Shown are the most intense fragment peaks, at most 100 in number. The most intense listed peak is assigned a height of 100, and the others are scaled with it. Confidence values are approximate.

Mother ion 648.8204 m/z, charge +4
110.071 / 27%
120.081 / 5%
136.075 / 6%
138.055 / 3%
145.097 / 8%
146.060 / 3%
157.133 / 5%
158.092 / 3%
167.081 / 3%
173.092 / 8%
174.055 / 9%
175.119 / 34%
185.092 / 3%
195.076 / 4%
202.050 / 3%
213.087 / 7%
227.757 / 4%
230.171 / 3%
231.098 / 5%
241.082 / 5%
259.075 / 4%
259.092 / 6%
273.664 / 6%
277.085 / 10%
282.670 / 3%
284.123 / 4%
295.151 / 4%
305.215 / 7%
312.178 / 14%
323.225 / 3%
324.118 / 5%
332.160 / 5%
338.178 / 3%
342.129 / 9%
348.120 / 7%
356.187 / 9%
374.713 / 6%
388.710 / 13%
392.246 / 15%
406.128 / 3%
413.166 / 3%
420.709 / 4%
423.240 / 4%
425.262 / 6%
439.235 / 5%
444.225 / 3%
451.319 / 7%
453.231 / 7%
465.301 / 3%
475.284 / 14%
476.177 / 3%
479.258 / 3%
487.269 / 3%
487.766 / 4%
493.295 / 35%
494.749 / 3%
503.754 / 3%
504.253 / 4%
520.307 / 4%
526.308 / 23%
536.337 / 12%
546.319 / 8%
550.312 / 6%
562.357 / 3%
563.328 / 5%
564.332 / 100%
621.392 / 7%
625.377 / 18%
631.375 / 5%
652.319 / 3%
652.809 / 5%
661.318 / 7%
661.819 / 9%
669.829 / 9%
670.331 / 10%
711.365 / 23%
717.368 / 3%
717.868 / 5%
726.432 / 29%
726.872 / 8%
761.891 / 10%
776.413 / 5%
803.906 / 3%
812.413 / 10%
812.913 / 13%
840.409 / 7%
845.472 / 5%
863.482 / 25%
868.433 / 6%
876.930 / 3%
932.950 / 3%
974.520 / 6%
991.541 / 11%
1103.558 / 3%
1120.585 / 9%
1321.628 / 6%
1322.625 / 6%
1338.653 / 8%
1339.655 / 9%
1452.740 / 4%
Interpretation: (tmtpro)-STAM(ox)EETAIW(diox)EQHTVTLHR, 90%
Modified residues: a TMTpro tag on the N-terminus, oxidation on M4 and dioxidation on W10
Chemical formula: C104[13C]7H175N29[15N]2O38S
Precursor mass error: -3.3 ppm
Share of listed intensity explained: 75%
Bond coverage: 17 of 18
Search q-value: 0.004
Measured neutral mass: 2591.252 Da
Stretches of unproven order: A8-I9
Assignments:
imm(H) 110.071
internal-TA-CO 145.097
y1-NH3 158.092
internal-TA 173.092
y1 175.119
internal-ET-H2O 213.087
internal-ET 231.098
internal-EE-H2O 241.082
internal-M(ox)E-H2O 259.075
internal-EE 259.092
internal-M(ox)E 277.085
y2-NH3 295.151
cleaved tag 305.215
y2 312.178
internal-IW(diox) 332.160
internal-W(diox)E 348.120
b1 392.246
internal-M(ox)EE 406.128
y7-H2O²⁺ 423.240
y3 425.262
a2 465.301
b2-H2O 475.284
internal-W(diox)EQ 476.177
y8-H2O²⁺ 487.269
y8-NH3²⁺ 487.766
b2 493.295
y4 526.308
a3 536.337
b3-H2O 546.319
b3 564.332
y5 625.377
y10-NH3²⁺ 661.318
y10-NH3²⁺ 13C 661.819
y10²⁺ 669.829
y10²⁺ 13C 670.331
b4 711.365
y11-H2O²⁺ 717.368
y11-H2O²⁺ 13C 717.868
y6 726.432
y12²⁺ 761.891
b5-CH4SO 776.413
y13-NH3²⁺ 803.906
y13²⁺ 812.413
y13²⁺ 13C 812.913
b5 840.409
y7-H2O 845.472
y7 863.482
y14²⁺ 876.930
y15-NH3²⁺ 932.950
y8-NH3 974.520
y8 991.541
y9-NH3 1103.558
y9 1120.585
y10-NH3 1321.628
y10-NH3 13C 1322.625
y10 1338.653
y10 13C 1339.655

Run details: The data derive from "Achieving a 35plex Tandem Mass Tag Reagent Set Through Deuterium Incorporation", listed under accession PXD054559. The sample derives from Homo sapiens. Recorded for this sample: material: cells. Proteins were proteolysed with trypsin. Precursor fragmentation: HCD.